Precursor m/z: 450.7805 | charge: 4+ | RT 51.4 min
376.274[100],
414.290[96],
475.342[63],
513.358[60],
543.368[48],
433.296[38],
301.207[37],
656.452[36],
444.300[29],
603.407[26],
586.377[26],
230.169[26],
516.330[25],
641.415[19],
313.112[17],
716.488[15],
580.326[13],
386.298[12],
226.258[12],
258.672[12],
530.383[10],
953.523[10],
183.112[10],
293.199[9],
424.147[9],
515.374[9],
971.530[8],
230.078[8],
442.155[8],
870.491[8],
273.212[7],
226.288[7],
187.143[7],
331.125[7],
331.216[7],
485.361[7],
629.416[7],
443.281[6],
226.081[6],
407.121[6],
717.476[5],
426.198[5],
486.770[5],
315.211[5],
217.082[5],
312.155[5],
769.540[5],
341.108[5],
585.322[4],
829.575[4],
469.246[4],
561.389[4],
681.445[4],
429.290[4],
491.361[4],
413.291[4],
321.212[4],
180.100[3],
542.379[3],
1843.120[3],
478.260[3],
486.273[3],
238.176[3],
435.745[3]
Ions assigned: 376.274 -> y1, 475.342 -> y2, 238.176 -> y2^2+, 603.407 -> y3, 716.488 -> y4, 829.575 -> y5, 301.207 -> b1, 414.290 -> b2, 513.358 -> b3, 641.415 -> b4, 870.491 -> b6, 971.530 -> b7, 586.377 -> y3-17, 953.523 -> b7-18, 273.212 -> a1, 386.298 -> a2, 485.361 -> a3, 217.082 -> internal DT, 230.078 -> internal ND, 313.112 -> internal NDT-18, 331.125 -> internal NDT, 230.169 -> whole tag
Peptide call: [TMT6plex]-ALVQNDTLLQVK[TMT6plex] - 99%
Modifications: a TMT 6/10/11-plex tag on the N-terminus and a TMT 6/10/11-plex tag on K12
Formula: C75[13C]8H144N18[15N]2O23
Explained intensity: 59%
Bond coverage: 10 of 11
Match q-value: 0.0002
From protein: Histone H1.10 (H1-10, Q92522)
Location: 95-106
Organism: Homo sapiens
Precursor neutral mass: 1799.093 Da
Order taken from the database: N5-D6

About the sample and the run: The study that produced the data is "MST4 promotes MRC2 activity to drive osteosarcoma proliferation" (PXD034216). The sample derives from Homo sapiens. The sample: strain: SaOS-2; material: osteosarcoma cells; tmt mix: MST4 overexpression and empty vector control, three replicates each. Proteins were proteolysed with trypsin. Instrument = Orbitrap Fusion; fragmentation = HCD.